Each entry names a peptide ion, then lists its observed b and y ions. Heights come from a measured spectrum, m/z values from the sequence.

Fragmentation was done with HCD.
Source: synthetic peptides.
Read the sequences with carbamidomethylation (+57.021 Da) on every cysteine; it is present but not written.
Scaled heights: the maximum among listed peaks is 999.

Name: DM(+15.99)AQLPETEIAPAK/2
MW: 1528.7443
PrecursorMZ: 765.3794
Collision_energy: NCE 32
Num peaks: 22
147.113 62 y1
218.150 28 y2
263.070 701 b2
315.203 399 y3
334.107 300 b3
386.240 305 y4
462.165 446 b4
478.258 53 y9++
499.324 79 y5
534.800 20 y10++
575.249 209 b5
628.366 33 y6
672.302 4 b6
729.414 82 y7
858.457 23 y8
902.392 3 b8
955.509 999 y9
1068.594 256 y10
1144.519 2 b10
1196.652 64 y11
1215.556 1 b11
1267.689 83 y12

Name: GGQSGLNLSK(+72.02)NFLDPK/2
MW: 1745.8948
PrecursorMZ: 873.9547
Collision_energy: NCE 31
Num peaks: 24
115.050 55 b2
147.113 169 y1
243.109 164 b3
244.166 999 y2
330.141 51 b4
359.193 129 y3
387.162 34 b5
500.246 116 b6
510.772 7 y8++
567.314 11 y9++
614.289 73 b7
619.345 116 y5
727.373 54 b8
800.902 13 b15++
814.405 84 b9
845.444 55 y15++
933.504 97 y7
1020.536 224 y8
1133.620 111 y9
1247.663 71 y10
1360.747 36 y11
1388.717 5 b13
1417.769 19 y12
1504.801 17 y13

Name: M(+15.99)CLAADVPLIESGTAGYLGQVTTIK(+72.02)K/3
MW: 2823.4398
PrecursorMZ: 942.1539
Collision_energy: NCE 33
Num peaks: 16
147.113 270 y1
347.229 927 y2
460.313 245 y3
561.361 429 y4
662.408 558 y5
761.477 246 y6
889.535 91 y7
946.557 999 y8
1059.641 532 y9
1222.704 168 y10
1279.726 718 y11
1350.763 230 y12
1451.810 66 y13
1508.832 84 y14
1595.864 68 y15
1724.906 36 y16

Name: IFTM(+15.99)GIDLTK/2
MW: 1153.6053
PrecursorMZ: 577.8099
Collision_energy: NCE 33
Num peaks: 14
147.113 188 y1
248.160 189 y2
261.160 341 b2
361.245 200 y3
362.207 32 b3
397.210 44 y7++
447.734 202 y8++
476.271 225 y4
521.268 59 y9++
589.356 51 y5
646.377 999 y6
793.412 293 y7
894.460 743 y8
1041.529 239 y9

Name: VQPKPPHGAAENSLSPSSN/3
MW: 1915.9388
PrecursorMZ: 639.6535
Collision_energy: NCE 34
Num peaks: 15
133.061 595 y1
220.093 549 y2
228.134 708 b2
307.125 130 y3
325.187 23 b3
404.178 999 y4
491.210 188 y5
556.796 20 b11++
613.817 54 b12++
657.333 191 b13++
713.875 34 b14++
757.392 118 b15++
1076.485 31 y11
1226.628 28 b12
1313.660 26 b13

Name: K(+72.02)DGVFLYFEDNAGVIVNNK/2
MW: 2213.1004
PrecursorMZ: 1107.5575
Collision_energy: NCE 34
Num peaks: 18
147.113 97 y1
261.156 354 y2
316.150 585 b2
373.172 999 b3
375.199 547 y3
472.240 226 b4
474.267 455 y4
587.351 380 y5
619.309 58 b5
686.420 39 y6
743.441 204 y7
814.478 129 y8
928.521 77 y9
1043.548 69 y10
1172.591 71 y11
1319.659 110 y12
1482.722 115 y13
1595.806 43 y14

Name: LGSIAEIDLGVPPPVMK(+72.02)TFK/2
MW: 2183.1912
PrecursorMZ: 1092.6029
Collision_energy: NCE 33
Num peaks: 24
147.113 11 y1
171.113 10 b2
258.145 51 b3
294.181 27 y2
371.229 19 b4
395.229 20 y3
442.266 21 b5
571.309 48 b6
595.345 52 y4
684.393 15 b7
726.385 86 y5
799.420 43 b8
825.454 7 y6
912.504 6 b9
922.507 95 y7
969.525 23 b10
1019.550 222 b19++
1019.559 222 y8
1116.612 999 y9
1215.681 43 y10
1272.702 64 y11
1385.786 17 y12
1500.813 28 y13
1613.897 11 y14

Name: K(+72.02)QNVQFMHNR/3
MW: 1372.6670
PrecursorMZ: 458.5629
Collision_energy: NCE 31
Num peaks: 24
175.119 487 y1
213.614 192 y3++
271.650 15 b4++
279.134 108 y4++
289.162 436 y2
329.182 348 b2
335.680 35 b5++
352.668 158 y5++
416.698 185 y6++
426.221 999 y3
443.225 272 b3
466.232 191 y7++
523.253 223 y8++
542.293 380 b4
557.261 666 y4
587.283 129 y9++
600.285 51 b9++
670.352 152 b5
704.330 659 y5
832.388 329 y6
931.457 71 y7
948.461 5 b7
1045.500 21 y8
1085.520 3 b8

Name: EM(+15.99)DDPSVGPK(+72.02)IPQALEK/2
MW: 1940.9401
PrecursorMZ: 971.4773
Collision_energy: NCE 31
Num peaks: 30
147.113 462 y1
276.155 192 y2
277.085 97 b2
389.239 87 y3
392.112 57 b3
460.277 161 y4
507.139 83 b4
548.324 34 y9++
576.835 9 y10++
588.335 69 y5
604.192 33 b5
626.369 28 y11++
629.287 51 b11++
685.388 999 y6
691.224 36 b6
718.411 172 y13++
790.292 134 b7
798.472 103 y7
847.314 24 b8
998.588 11 y8
1095.641 204 y9
1144.483 34 b10
1152.662 594 y10
1251.731 93 y11
1257.567 17 b11
1338.763 59 y12
1354.620 37 b12
1435.816 167 y13
1550.842 25 y14
1665.869 38 y15

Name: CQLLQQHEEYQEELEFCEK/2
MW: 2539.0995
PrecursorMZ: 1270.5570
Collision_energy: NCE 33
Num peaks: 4
147.113 999 y1
289.096 974 b2
402.181 668 b3
515.265 321 b4